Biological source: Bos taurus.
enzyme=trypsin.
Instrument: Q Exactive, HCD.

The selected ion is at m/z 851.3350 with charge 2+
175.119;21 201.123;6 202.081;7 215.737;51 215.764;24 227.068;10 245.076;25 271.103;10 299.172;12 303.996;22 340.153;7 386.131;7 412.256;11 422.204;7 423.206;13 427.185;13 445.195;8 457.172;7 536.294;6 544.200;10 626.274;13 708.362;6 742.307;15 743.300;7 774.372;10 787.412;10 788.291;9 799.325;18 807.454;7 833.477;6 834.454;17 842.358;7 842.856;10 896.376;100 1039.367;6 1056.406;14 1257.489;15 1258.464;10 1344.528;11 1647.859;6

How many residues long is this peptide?
16 residues.

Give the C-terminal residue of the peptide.
D (aspartate).

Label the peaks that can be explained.
201.123 [LS internal] | 202.081 [SN internal] | 227.068 [b(2)-H2O] | 245.076 [b(2)] | 271.103 [y(2)] | 340.153 [b(3)-H2O] | 386.131 [y(3)] | 427.185 [b(4)-H2O] | 445.195 [b(4)] | 457.172 [y(4)] | 544.200 [y(5)] | 742.307 [y(7)] | 788.291 [b(7)-H2O] | 799.325 [y(8)] | 896.376 [y(9)] | 1056.406 [y(10)] | 1257.489 [y(12)] | 1344.528 [y(13)]

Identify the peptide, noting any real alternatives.
EDLSSNC(cam)PGPTSADHD
Confidence in the match: high, 99%

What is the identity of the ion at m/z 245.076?
The annotation at m/z 245.076 is b(2), which stands for the first 2 residues (ED), charge 1+.